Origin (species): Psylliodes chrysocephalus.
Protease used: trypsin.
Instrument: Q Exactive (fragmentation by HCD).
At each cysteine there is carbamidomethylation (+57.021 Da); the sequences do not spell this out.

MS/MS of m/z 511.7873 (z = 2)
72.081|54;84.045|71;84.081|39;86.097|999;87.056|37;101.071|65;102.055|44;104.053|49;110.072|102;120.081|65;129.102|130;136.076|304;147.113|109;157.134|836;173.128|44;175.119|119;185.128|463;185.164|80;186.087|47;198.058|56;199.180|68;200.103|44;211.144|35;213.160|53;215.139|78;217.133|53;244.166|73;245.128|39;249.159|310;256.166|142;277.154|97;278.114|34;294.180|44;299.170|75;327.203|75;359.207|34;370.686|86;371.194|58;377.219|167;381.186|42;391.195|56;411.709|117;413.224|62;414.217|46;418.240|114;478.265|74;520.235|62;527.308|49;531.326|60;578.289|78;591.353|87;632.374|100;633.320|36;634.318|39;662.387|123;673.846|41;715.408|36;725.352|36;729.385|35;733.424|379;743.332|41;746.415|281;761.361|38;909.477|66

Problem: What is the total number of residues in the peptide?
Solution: The peptide has 9 residues.

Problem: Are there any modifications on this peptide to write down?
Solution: No modifications to list.

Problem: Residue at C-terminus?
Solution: Arginine, written R.

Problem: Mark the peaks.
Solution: [(72.081, "Imm-V"), (86.097, "Imm-L/I"), (87.056, "Imm-N"), (136.076, "Imm-Y"), (175.119, "y1"), (249.159, "a2"), (277.154, "b2"), (391.195, "b3"), (418.240, "y4"), (531.326, "y5"), (632.374, "y6"), (729.385, "y7-NH3"), (746.415, "y7"), (909.477, "y8")]

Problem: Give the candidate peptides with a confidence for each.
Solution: IYNTISGVR
Confidence in the match: 0.99

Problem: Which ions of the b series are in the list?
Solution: b2 and b3.

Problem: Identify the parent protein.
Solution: Cytochrome P450 (PSYICH_LOCUS13628, A0A9P0D8Q3), residues 60 to 68.